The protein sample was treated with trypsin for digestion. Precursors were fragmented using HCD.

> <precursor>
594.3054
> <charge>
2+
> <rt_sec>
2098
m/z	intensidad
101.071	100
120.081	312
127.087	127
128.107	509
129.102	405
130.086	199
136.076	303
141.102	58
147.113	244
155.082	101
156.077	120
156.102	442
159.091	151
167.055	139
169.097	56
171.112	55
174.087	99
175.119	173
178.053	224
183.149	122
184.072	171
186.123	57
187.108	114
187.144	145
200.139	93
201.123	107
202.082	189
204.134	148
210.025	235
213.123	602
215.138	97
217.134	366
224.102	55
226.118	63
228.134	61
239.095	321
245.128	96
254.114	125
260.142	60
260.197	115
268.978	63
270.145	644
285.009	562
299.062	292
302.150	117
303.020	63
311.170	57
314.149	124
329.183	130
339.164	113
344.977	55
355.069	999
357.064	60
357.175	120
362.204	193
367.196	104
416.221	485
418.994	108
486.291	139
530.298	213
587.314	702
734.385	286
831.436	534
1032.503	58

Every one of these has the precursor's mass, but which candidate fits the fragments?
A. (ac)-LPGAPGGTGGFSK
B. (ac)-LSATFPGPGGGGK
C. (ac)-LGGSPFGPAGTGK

C fits best. Compare the matched b and y ions: 3 for A, 4 for B and 13 for C.

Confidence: 99%
Peak assignments: 120.08 F immonium, 127.09 int GP-CO, 128.11 a1, 129.10 y1-H2O, 130.09 y1-NH3, 141.10 int PA-CO, 147.11 y1, 155.08 int GP, 156.10 b1, 169.10 int PA, 184.07 int GGS-H2O, 186.12 y2-H2O, 187.11 y2-NH3, 202.08 int GGS, 204.13 y2, 213.12 b2, 217.13 int PF-CO, 226.12 int GPA, 245.13 int PF, 270.15 b3, 302.15 int PFG, 329.18 a4, 339.16 b4-H2O, 357.18 b4, 362.20 y4, 416.22 y9++, 530.30 y6, 587.31 y7, 734.39 y8, 831.44 y9, 1032.50 y12